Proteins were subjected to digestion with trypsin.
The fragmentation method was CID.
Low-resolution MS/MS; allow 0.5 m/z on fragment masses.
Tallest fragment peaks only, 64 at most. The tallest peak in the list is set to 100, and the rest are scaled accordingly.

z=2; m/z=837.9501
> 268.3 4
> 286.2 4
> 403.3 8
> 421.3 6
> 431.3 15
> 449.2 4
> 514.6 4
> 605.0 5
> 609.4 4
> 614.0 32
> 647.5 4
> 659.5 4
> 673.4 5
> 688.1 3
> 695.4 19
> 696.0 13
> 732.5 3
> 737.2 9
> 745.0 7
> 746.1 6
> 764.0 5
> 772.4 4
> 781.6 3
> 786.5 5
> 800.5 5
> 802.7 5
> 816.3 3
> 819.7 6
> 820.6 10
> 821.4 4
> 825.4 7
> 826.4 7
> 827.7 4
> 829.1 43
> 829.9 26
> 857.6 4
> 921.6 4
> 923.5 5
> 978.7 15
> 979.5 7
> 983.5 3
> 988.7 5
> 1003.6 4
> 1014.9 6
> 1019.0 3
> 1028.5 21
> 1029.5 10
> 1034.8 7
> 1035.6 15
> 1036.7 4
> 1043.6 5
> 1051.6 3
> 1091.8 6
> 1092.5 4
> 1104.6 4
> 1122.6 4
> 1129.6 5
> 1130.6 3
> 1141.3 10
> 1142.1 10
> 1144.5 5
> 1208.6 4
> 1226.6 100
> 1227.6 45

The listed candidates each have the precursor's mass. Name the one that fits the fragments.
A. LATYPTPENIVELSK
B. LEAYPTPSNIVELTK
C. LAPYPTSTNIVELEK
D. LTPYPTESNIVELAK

LATYPTPENIVELSK, option A. Matching b and y ions: 13 for A, 3 for B, 2 for C and 5 for D.

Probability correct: 0.99
Fragment matches: 268.3 (b_3-H2O) | 286.2 (b_3) | 421.3 (a_4) | 431.3 (b_4-H2O) | 449.2 (b_4) | 614.0 (y_11 2+) | 647.5 (b_6) | 695.4 (y_12 2+) | 829.1 (p-H2O 2+) | 1028.5 (y_9) | 1029.5 (y_9 M+1) | 1129.6 (y_10) | 1130.6 (y_10 M+1) | 1208.6 (y_11-H2O) | 1226.6 (y_11) | 1227.6 (y_11 M+1)